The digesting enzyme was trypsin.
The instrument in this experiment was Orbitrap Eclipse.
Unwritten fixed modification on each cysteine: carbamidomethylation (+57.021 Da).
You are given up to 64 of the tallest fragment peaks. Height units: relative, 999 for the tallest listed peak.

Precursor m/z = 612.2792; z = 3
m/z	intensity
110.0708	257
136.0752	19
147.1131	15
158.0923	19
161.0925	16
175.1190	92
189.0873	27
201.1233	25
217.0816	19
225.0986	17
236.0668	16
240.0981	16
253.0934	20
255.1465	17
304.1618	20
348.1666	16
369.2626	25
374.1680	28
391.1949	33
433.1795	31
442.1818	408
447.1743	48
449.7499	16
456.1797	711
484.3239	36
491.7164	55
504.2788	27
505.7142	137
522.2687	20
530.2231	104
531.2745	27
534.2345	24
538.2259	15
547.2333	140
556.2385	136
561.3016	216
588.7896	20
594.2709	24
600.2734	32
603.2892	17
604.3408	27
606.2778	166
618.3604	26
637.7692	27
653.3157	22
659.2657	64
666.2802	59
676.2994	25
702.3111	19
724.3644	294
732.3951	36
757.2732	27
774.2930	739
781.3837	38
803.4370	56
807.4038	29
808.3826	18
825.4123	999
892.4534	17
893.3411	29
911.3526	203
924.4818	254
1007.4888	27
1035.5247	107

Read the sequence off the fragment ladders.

Precursor at m/z 612.2792 and 3+, hence neutral mass 1833.816 Da.

For the y series, read from the C-terminus and start from water plus a proton (19.018):
y1 175.1190: +156.1012 = R
y2 304.1618: +129.0428 = E
y3 391.1949: +87.0331 = S
y4 504.2788: +113.0839 = L/I
y5 561.3016: +57.0228 = G
y6 724.3644: +163.0628 = Y
y7 825.4123: +101.0479 = T
y8 924.4818: +99.0695 = V
The gap from the last y ion to the whole peptide (MH+) is 910.34, which corresponds to a stretch of undetermined residues

b series, reading in from the N-terminus, initial value a proton (1.007):
b? 530.2231: +529.2158 = a stretch of undetermined residues
b? 659.2657: +129.0426 = E
b? 774.2930: +115.0273 = D
b? 911.3526: +137.0596 = H

The steps fix [529.2158]EDHVTYGLSER, where a mass stands for residues that they leave open. Each L may be isoleucine.

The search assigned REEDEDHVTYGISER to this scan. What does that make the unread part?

The gap of 529.2158 is REED, calculated 529.213.
Peptide mass: 1833.813 Da (calculated).

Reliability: 99%
Fragment matches: 110.07 (imm. H), 136.08 (imm. Y), 158.09 (y1-NH3), 175.12 (y1), 189.09 (SE-CO internal), 201.12 (VT internal), 217.08 (SE internal), 225.10 (DH-CO internal), 253.09 (DH internal), 304.16 (y2), 374.17 (y3-NH3), 391.19 (y3), 447.17 (b7-H2O^2), 456.18 (b7^2), 504.28 (y4), 505.71 (b8^2), 522.27 (y9-H2O^2), 530.22 (b4), 531.27 (y9^2), 547.23 (b9-H2O^2), 556.24 (b9^2), 561.30 (y5), 588.79 (y10^2), 606.28 (p-H2O^3), 637.77 (b10^2), 653.32 (y11^2), 659.27 (b5), 666.28 (b11^2), 702.31 (y12-NH3^2), 724.36 (y6), 757.27 (b6-NH3), 774.29 (b6), 807.40 (y7-H2O), 808.38 (y7-NH3), 825.41 (y7), 893.34 (b7-H2O), 911.35 (b7), 924.48 (y8)